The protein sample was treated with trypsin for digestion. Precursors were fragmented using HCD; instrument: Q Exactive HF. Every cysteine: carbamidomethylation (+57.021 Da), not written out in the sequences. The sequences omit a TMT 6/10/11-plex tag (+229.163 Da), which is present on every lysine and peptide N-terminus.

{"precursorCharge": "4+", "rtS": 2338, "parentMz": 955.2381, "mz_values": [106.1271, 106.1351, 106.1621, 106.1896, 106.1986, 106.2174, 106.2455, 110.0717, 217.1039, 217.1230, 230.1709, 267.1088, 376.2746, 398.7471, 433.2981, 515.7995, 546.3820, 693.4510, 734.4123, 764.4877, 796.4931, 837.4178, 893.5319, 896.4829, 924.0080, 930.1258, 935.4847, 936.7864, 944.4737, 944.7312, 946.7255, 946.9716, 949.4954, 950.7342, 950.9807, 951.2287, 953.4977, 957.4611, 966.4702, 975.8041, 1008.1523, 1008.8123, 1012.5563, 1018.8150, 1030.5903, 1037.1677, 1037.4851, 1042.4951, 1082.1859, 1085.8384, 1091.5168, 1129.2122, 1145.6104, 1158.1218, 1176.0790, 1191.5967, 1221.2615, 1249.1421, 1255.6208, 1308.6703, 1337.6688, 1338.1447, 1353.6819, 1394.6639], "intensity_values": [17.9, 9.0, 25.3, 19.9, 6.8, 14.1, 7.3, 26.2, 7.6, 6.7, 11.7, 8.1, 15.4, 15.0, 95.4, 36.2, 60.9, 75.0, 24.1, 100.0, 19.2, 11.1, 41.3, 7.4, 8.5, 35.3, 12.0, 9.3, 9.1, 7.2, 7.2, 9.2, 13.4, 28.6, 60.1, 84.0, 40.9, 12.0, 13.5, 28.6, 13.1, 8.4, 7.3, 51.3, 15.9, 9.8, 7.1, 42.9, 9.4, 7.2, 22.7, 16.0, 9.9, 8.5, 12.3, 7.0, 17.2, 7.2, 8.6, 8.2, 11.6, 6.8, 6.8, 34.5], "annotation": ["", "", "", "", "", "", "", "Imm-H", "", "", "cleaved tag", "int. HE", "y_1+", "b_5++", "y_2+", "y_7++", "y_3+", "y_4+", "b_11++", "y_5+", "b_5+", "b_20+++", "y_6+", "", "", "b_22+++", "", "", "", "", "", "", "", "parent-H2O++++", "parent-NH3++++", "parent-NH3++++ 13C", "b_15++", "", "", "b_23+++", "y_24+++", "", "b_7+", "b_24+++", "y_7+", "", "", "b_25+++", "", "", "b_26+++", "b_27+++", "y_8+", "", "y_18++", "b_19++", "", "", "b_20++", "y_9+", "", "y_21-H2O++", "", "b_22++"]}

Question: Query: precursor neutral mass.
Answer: 3816.923 Da, calculated as (m/z − 1.00728) × 4.

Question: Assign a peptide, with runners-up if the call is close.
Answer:
- VVRPDSELGERPPEDNQSFQYDHEAFLGK (99%)

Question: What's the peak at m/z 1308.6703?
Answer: You are looking at y_9+ at m/z 1308.6703, which corresponds to the last 9 residues (YDHEAFLGK), charge 1+.

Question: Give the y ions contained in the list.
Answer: y1, y2, y3, y4, y5, y6, y7, y8, y9, y18 and y24.